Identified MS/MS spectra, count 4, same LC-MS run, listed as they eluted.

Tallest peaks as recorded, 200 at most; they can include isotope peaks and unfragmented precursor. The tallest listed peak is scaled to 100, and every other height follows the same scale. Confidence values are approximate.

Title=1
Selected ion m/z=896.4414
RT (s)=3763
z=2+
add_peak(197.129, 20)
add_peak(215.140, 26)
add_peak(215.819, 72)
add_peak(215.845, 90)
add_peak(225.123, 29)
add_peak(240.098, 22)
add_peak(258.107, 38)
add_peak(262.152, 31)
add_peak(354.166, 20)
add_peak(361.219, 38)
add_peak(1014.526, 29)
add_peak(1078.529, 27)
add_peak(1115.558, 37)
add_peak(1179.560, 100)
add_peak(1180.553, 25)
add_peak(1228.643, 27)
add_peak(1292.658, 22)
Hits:
  EIEQLTNEEM(+15.99)VVVSR - highly likely
Theoretical neutral mass: 1790.8720 Da | Intensity explained: 62% | From protein: Phosphoenolpyruvate carboxylase (ppc, Q8DV10) | Residues the ladder does not order: E1-Q4, N7-V12, S14-R15
Labelled peaks: a2 = 215.140 | b2-H2O = 225.123 | internal EQ-H2O = 240.098 | internal EQ = 258.107 | y2 = 262.152 | b3-H2O = 354.166 | y3 = 361.219 | y9-CH4SO = 1014.526 | y9 = 1078.529 | y10 = 1179.560 | y10 iso1 = 1180.553 | y11 = 1292.658

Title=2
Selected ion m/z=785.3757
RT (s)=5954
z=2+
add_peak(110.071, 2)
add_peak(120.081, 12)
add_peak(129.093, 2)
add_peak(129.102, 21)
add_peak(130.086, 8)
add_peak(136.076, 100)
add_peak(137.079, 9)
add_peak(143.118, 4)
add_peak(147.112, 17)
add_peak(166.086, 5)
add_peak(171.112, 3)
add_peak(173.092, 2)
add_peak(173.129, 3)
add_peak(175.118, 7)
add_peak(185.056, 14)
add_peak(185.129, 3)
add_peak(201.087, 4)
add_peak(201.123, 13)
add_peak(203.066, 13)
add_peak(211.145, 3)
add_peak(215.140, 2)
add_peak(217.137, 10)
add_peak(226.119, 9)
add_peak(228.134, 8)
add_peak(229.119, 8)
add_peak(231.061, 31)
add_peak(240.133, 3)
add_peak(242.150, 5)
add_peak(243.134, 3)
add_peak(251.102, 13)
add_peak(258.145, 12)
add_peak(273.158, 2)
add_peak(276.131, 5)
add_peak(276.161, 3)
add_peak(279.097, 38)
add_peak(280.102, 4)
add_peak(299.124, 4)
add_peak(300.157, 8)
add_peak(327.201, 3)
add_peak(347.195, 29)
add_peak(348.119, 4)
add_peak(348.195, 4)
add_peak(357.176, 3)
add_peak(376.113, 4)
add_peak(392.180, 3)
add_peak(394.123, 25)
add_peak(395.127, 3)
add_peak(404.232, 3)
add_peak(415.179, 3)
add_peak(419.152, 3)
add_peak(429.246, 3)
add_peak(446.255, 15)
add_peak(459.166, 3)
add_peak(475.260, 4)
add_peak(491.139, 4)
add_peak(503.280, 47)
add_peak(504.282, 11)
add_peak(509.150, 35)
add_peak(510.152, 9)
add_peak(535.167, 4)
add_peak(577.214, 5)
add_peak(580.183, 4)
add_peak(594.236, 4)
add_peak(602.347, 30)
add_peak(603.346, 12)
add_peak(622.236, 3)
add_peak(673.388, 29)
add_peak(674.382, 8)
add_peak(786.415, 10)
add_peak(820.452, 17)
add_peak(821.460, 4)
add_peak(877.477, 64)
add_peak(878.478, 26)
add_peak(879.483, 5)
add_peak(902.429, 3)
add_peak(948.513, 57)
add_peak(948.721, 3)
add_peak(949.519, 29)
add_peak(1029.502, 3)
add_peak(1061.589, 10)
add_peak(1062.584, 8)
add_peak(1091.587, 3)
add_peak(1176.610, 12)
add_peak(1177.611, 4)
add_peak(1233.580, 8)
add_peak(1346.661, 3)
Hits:
  DDYDLAGFAVGVAEK - almost certain
Theoretical neutral mass: 1568.7359 Da | Intensity explained: 84% | From protein: Phosphoribosylformylglycinamidine cyclo-ligase (purM, Q8DWL1) | Residues the ladder does not order: none
Labelled peaks: Imm-F = 120.081 | y1-H2O = 129.102 | y1-NH3 = 130.086 | Imm-Y = 136.076 | Imm-Y iso1 = 137.079 | internal AV-CO = 143.118 | y1 = 147.112 | internal AV = 171.112 | internal AE-CO = 173.092 | internal LA = 185.129 | internal AE = 201.087 | internal DL-CO = 201.123 | a2 = 203.066 | internal AVG = 228.134 | internal DL = 229.119 | b2 = 231.061 | internal LAG = 242.150 | internal DY-CO = 251.102 | y2-H2O = 258.145 | y2 = 276.161 | internal DY = 279.097 | internal DY iso1 = 280.102 | internal AVGV = 327.201 | y3 = 347.195 | y3 iso1 = 348.195 | internal DLAG = 357.176 | b3-H2O = 376.113 | internal YDL = 392.180 | b3 = 394.123 | b3 iso1 = 395.127 | y4 = 446.255 | b4-H2O = 491.139 | y5 = 503.280 | y5 iso1 = 504.282 | b4 = 509.150 | b4 iso1 = 510.152 | a5 = 594.236 | y6 = 602.347 | y6 iso1 = 603.346 | b5 = 622.236 | y7 = 673.388 | y8 = 820.452 | y8 iso1 = 821.460 | y9 = 877.477 | y9 iso1 = 878.478 | y9 iso2 = 879.483 | y10 = 948.513 | y10 iso1 = 949.519 | y11 = 1061.589 | y11 iso1 = 1062.584 | y12 = 1176.610 | y12 iso1 = 1177.611

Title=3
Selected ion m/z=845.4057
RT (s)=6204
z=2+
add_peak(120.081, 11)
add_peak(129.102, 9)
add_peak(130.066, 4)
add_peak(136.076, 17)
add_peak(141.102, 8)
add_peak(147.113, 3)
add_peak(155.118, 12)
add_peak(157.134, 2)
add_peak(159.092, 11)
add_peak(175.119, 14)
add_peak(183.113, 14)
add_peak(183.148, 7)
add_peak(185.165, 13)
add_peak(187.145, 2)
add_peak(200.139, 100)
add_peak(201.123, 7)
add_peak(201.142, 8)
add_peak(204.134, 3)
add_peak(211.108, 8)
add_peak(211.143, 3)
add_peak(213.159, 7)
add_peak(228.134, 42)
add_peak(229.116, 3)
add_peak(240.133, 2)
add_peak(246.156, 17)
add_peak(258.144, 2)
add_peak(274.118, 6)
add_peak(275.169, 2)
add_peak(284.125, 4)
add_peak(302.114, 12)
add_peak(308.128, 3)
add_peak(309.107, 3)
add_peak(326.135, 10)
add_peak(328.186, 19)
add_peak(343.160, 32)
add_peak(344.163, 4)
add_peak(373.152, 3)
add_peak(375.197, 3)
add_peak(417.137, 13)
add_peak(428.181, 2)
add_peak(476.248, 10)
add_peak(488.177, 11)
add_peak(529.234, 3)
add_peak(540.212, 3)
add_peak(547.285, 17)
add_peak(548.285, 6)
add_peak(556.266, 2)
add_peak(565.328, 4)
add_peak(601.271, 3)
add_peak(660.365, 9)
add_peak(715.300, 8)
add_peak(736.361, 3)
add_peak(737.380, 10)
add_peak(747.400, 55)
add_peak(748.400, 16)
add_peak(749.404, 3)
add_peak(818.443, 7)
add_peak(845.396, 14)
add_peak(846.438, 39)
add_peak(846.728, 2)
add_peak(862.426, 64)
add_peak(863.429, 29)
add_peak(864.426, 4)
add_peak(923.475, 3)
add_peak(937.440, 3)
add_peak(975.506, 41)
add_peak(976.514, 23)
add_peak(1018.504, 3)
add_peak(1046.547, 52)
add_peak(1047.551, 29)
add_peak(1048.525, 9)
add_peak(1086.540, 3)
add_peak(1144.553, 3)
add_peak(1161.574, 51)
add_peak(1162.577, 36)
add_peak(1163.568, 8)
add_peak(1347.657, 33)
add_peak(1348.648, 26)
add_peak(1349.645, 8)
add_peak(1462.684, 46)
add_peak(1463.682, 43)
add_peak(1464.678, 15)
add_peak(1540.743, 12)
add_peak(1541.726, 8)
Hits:
  NIDWDAIDSIATEAR - almost certain
Theoretical neutral mass: 1688.8006 Da | Intensity explained: 75% | From protein: tRNA uridine 5-carboxymethylaminomethyl modification enzyme MnmG (mnmG, Q8DRS6) | Residues the ladder does not order: N1-I2
Labelled peaks: Imm-W = 159.092 | y1 = 175.119 | internal SI-H2O = 183.113 | a2 = 200.139 | internal SI = 201.123 | a2 iso1 = 201.142 | b2-NH3 = 211.108 | b2 = 228.134 | internal ID = 229.116 | y2 = 246.156 | internal DW-CO = 274.118 | internal DW = 302.114 | b3-NH3 = 326.135 | b3 = 343.160 | b3 iso1 = 344.163 | internal WDA = 373.152 | y3 = 375.197 | internal DWD = 417.137 | y4 = 476.248 | internal DWDA = 488.177 | b4 = 529.234 | y5 = 547.285 | y5 iso1 = 548.285 | y6 = 660.365 | b6 = 715.300 | y7 = 747.400 | y7 iso1 = 748.400 | y7 iso2 = 749.404 | y8 = 862.426 | y8 iso1 = 863.429 | y8 iso2 = 864.426 | y9 = 975.506 | y9 iso1 = 976.514 | y10 = 1046.547 | y10 iso1 = 1047.551 | y11-NH3 = 1144.553 | y11 = 1161.574 | y11 iso1 = 1162.577 | y12 = 1347.657 | y13 = 1462.684 | y13 iso1 = 1463.682 | y13 iso2 = 1464.678

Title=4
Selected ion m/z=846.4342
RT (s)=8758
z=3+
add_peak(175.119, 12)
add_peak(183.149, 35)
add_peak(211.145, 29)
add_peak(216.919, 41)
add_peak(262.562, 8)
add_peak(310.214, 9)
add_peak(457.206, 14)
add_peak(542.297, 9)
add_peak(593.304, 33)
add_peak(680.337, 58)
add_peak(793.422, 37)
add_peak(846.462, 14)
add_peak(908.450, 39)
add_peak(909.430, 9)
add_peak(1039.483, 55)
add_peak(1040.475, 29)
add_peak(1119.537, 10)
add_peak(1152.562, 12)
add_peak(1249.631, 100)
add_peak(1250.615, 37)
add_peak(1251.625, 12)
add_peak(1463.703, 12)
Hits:
  AGTSYPVIWVDVPLMDISSSMIR - highly likely
Theoretical neutral mass: 2536.2706 Da | Intensity explained: 72% | From protein: Probable nicotinate-nucleotide adenylyltransferase (nadD, Q8DSI6) | Residues the ladder does not order: A1-V10, D11-V12, S19-I22
Labelled peaks: y1 = 175.119 | internal PL-CO = 183.149 | internal PL = 211.145 | internal PVI = 310.214 | internal PLMD = 457.206 | y5 = 593.304 | y6 = 680.337 | y7 = 793.422 | y8 = 908.450 | y9 = 1039.483 | y10 = 1152.562 | y11 = 1249.631 | y13 = 1463.703

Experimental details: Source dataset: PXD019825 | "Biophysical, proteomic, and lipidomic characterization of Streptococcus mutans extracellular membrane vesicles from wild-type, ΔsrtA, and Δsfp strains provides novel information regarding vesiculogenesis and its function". Sample source (organism): Streptococcus mutans serotype C. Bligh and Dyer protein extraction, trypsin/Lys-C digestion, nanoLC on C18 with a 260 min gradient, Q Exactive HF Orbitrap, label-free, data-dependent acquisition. Experimental condition: material: cytoplasmic membrane; medium: Terleckyj defined medium; genotype: srtA deletion. Digestion protease: trypsin. Spectra from Q Exactive HF.